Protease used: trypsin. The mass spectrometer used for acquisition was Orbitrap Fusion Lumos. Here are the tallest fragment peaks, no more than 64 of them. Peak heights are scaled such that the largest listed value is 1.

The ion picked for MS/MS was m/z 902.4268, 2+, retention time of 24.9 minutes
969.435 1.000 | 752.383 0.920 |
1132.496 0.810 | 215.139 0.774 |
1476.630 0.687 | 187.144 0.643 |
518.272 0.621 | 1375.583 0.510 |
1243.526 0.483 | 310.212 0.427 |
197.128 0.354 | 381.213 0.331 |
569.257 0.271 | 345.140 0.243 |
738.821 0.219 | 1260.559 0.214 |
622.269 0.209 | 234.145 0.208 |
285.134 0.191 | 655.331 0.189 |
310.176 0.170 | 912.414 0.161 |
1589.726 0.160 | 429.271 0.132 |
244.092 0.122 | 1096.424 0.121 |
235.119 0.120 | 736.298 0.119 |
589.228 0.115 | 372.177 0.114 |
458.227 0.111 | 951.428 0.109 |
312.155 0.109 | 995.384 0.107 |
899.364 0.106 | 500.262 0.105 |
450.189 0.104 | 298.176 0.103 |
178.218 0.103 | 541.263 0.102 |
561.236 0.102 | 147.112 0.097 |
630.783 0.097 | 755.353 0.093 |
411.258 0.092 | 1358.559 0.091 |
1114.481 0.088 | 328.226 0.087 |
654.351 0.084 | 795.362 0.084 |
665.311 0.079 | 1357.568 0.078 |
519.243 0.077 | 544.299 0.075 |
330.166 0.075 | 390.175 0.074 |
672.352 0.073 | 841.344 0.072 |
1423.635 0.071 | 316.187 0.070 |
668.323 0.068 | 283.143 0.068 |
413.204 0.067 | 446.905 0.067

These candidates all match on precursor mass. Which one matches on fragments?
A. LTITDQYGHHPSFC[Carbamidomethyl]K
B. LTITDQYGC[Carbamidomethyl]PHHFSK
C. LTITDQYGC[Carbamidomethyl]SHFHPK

B
Matched fragment ions of the b and y series: 16 for A, 22 for B and 18 for C.

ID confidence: high
Ion assignments: y(1)+ (147.112), a(2)+ (187.144), b(2)-H2O+ (197.128), b(2)+ (215.139), y(2)+ (234.145), internal PH (235.119), internal DQ (244.092), internal HF (285.134), internal TIT-H2O (298.176), b(3)-H2O+ (310.212), internal ITD-H2O (312.155), internal TIT (316.187), b(3)+ (328.226), internal ITD (330.166), internal TDQ (345.140), internal PHH (372.177), y(3)+ (381.213), b(4)-H2O+ (411.258), b(4)+ (429.271), internal ITDQ (458.227), y(4)-H2O+ (500.262), y(4)+ (518.272), internal PHHF (519.243), b(5)+ (544.299), y(10)-NH3++ (622.269), y(10)++ (630.783), b(6)-H2O+ (654.351), y(5)+ (655.331), b(6)+ (672.352), y(12)++ (738.821), y(6)+ (752.383), y(13)++ (795.362), y(7)+ (912.414), y(8)-H2O+ (951.428), y(8)+ (969.435), y(9)-H2O+ (1114.481), y(9)+ (1132.496), y(10)-NH3+ (1243.526), y(10)+ (1260.559), y(11)-H2O+ (1357.568), y(11)-NH3+ (1358.559), y(11)+ (1375.583), b(12)+ (1423.635), y(12)+ (1476.630), y(13)+ (1589.726)